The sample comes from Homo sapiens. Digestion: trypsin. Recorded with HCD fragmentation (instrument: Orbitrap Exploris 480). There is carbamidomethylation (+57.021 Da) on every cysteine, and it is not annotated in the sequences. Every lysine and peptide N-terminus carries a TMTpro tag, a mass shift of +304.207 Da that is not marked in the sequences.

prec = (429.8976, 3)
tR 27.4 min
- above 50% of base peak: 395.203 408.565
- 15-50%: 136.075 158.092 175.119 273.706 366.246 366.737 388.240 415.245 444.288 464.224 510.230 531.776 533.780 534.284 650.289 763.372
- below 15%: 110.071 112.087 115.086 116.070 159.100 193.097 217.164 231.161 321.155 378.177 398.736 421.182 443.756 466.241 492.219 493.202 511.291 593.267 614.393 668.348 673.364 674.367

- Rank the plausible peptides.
  RLGM[Oxidation]DGYR (firm)

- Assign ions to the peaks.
    112.087 imm. R-17
  136.075 imm. Y
  158.092 y1-17
  175.119 y1
  231.161 b1^2
  321.155 y2-17
  378.177 y3-17
  395.203 y3
  408.565 parent-64^3
  492.219 y4-18
  493.202 y4-17
  510.230 y4
  593.267 y5-64
  614.393 b3-17
  650.289 y6-64
  763.372 y7-64

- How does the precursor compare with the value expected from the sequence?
  Calculation gives m/z 429.8981, hence an error of -1.3 ppm.

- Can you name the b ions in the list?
  b1.

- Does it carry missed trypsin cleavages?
  Total missed: 1 (after R1).

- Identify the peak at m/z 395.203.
  mz=395.203; ion=y3; description=the last 3 residues (GYR), charge 1+